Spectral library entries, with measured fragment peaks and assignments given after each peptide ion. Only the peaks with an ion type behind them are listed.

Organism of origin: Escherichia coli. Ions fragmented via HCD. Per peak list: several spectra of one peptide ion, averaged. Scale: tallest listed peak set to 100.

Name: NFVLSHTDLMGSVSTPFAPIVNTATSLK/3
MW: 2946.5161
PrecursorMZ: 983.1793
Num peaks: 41
211.14 12 PI internal
234.12 26 a2
262.12 24 b2
310.21 7 PIV internal
315.17 8 VNT internal
347.23 5 y3
361.19 22 b3
448.28 7 y4
519.32 6 y5
522.31 13 y10^2
526.31 5 PFAPI internal
557.83 5 y11^2
608.30 5 b11^2
620.36 9 y6
642.81 12 b12-H2O^2
651.81 5 b12^2
679.89 15 y13^2
698.37 5 b6
734.40 17 y7
799.41 7 b7
833.47 19 y8
914.44 17 b8
946.56 6 y9
1027.52 34 b9
1043.61 100 y10
1114.65 22 y11
1140.56 6 b10-H2O
1158.56 22 b10
1215.58 12 b11
1261.72 11 y12
1284.60 25 b12-H2O
1302.62 14 b12
1358.77 69 y13
1383.68 13 b13-H2O
1401.69 9 b13
1459.82 7 y14
1470.71 7 b14-H2O
1488.71 4 b14
1546.84 11 y15
1571.75 11 b15-H2O
1589.76 6 b15
Estimated probability: 99%